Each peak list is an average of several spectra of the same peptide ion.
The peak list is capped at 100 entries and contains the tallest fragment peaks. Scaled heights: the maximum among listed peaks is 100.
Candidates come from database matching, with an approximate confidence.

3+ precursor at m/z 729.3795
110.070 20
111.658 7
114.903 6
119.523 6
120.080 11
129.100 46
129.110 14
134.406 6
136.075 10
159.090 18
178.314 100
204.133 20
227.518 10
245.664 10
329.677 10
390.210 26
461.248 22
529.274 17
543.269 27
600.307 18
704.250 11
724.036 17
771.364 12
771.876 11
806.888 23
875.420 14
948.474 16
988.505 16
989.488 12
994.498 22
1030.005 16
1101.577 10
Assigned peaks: 204.133 = y(2)+ +GK | 390.210 = y(3)+ +W | 461.248 = y(4)+ +A | 875.420 = y(8)+ | 988.505 = y(9)+ +I | 1101.577 = y(10)+ +L | 948.474 = b(9)+ | 543.269 = b(10)++ +H | 806.888 = b(15)++ | 129.100 = y(1)-H2O+ | 110.070 = imm(H) | 136.075 = imm(Y) | 159.090 = imm(W)
First choice: KAAGLSQYEHLIDDAIAWGK
Match confidence: probable
Chemical formula: C99H152N26O30; Calculated mass: 2185.1168 Da; Matched intensity: 46%; Backbone bonds with an ion: 8 of 19; Source protein: Transaldolase A (talA, P0A867); Residues: 40-59; Order taken from the database: K1-E9, D13-A15, G19-K20

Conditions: Sample organism: Escherichia coli. Which fragmentation method? HCD.